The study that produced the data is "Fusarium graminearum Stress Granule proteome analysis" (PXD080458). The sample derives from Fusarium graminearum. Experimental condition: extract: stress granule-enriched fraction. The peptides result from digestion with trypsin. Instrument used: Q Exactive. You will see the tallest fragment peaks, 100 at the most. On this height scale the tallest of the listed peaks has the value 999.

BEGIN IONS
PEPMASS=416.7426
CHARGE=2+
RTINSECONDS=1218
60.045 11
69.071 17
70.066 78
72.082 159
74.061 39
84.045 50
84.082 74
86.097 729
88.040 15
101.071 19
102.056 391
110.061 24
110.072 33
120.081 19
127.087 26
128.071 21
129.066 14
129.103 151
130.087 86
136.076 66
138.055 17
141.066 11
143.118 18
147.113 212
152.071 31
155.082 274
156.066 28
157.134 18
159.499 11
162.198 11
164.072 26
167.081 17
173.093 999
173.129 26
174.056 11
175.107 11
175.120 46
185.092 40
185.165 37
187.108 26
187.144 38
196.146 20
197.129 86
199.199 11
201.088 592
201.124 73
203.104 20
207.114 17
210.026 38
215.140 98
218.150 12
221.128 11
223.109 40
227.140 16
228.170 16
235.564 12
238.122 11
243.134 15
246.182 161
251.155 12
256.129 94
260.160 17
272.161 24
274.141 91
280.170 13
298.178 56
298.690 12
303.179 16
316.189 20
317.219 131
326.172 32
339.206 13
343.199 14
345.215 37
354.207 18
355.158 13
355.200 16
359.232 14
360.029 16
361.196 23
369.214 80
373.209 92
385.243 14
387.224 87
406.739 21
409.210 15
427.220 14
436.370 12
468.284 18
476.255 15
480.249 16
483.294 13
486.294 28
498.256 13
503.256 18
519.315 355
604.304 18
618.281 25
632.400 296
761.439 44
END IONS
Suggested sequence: AEITTAVK (confidence 98%)
PTMs: none
Molecular formula: C36H65N9O13
Monoisotopic mass: 831.4702 Da
Mass error: +0.6 ppm
Cleavages seen: 6 of 7
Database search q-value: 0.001
Neutral mass: 831.471 Da
Peak identities:
| m/z | ion |
|---|---|
| 147.113 | y(1)+ |
| 246.182 | y(2)+ |
| 317.219 | y(3)+ |
| 519.315 | y(5)+ |
| 260.160 | y(5)++ |
| 632.400 | y(6)+ |
| 761.439 | y(7)+ |
| 201.088 | b(2)+ |
| 129.103 | y(1)-H2O+ |
| 130.087 | y(1)-NH3+ |
| 228.170 | y(2)-H2O+ |
| 201.124 | y(4)-NH3++ |
| 251.155 | y(5)-H2O++ |
| 498.256 | b(5)-H2O+ |
| 173.093 | a(2)+ |
| 175.107 | int(TT-CO) |
| 185.092 | int(TT-H2O) |
| 187.144 | int(IT-CO) |
| 197.129 | int(IT-H2O) |
| 203.104 | int(TT) |
| 215.140 | int(IT) |
| 243.134 | int(EI) |
| 256.129 | int(TTA-H2O) |
| 272.161 | int(TAV) |
| 274.141 | int(TTA) |
| 298.178 | int(ITT-H2O) |
| 316.189 | int(ITT) |
| 373.209 | int(TTAV) |
| 387.224 | int(ITTA) |
| 72.082 | imm(V) |
| 74.061 | imm(T) |
| 84.045 | imm(E-H2O) |
| 84.082 | imm(K-NH3) |
| 86.097 | imm(L/I) |
| 102.056 | imm(E) |